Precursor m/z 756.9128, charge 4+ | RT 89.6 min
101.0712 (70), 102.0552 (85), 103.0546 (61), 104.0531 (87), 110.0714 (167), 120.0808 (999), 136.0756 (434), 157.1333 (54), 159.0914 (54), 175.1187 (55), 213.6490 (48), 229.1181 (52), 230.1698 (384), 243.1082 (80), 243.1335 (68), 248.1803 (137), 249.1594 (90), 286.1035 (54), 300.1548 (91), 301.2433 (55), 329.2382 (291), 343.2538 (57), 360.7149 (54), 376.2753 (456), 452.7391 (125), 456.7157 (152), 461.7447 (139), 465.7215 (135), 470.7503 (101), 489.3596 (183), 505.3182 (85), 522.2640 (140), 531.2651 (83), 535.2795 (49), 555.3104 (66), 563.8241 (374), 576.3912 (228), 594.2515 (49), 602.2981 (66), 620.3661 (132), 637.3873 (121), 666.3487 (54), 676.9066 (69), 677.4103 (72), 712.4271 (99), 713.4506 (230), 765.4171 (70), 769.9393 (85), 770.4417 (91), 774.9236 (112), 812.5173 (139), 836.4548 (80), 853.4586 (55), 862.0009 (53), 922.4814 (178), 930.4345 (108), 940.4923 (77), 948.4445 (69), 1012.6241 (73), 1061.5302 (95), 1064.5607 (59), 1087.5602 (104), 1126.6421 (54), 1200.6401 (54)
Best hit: [TMT6plex]-VPPNTDSFLYLGANYMSIVHSLK[TMT6plex]
Estimated confidence: 0.99
Calculated mass: 3023.6196 Da; Order taken from the database: P2-N4, T5-D6, Y10-L11, G12-I18
Peak annotations: 120.0808: immonium F, 376.2753: y1, 136.0756: immonium Y, 230.1698: cleaved tag, 563.8241: y8-17^2+, 329.2382: b1, 713.4506: y4, 576.3912: y3, 489.3596: y2, 922.4814: b7-18, 110.0714: immonium H, 812.5173: y5, 637.3873: b4, 774.9236: y12^2+, 1087.5602: b8, 104.0531: immonium M, 243.1082: int(GAN), 940.4923: b7, 853.4586: b6, 301.2433: a1, 1200.6401: b9, 1126.6421: y8-17

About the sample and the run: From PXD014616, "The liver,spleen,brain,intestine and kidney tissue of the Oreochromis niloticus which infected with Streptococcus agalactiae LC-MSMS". Species of origin: Oreochromis niloticus niloticus. Sample conditions: fraction: 10. The proteins had been digested by trypsin. Measured on Q Exactive (HCD).